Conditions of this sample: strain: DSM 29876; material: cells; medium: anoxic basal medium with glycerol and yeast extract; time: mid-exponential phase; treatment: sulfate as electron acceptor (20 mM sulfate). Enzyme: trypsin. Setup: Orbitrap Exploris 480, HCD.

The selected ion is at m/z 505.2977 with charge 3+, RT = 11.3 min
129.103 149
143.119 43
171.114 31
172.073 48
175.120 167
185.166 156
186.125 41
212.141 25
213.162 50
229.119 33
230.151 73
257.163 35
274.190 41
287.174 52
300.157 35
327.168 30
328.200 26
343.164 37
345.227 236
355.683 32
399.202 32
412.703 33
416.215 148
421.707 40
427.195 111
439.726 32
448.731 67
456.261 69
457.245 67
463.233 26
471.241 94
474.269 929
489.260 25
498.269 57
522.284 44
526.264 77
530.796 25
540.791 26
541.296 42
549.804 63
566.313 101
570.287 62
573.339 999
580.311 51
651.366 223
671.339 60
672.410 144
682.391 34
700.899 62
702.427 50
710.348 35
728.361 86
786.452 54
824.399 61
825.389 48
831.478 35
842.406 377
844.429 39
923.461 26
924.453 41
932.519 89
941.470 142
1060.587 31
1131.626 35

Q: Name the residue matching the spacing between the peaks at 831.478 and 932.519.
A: Taking the difference yields 101.041, in agreement with threonine (T), residue mass 101.048.

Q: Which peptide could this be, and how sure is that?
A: IVGIAQTEAEAKKR [very high, 99%]

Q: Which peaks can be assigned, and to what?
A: [(175.120, "y1"), (702.427, "y6"), (831.478, "y7"), (932.519, "y8"), (1060.587, "y9"), (530.796, "y9^2"), (1131.626, "y10"), (566.313, "y10^2"), (651.366, "y12^2"), (700.899, "y13^2"), (213.162, "b2"), (522.284, "y9-17^2"), (185.166, "a2")]
Another precursor seems to contribute: TKGEPGTGNVVEAVR [z=3] - b2 230.151, y2 274.190, b3 287.174, y3 345.227, b4 416.215, y4 474.269, y5 573.339, b7 671.339, y6 672.410, b8 728.361, y7 786.452, b9 842.406, b10 941.470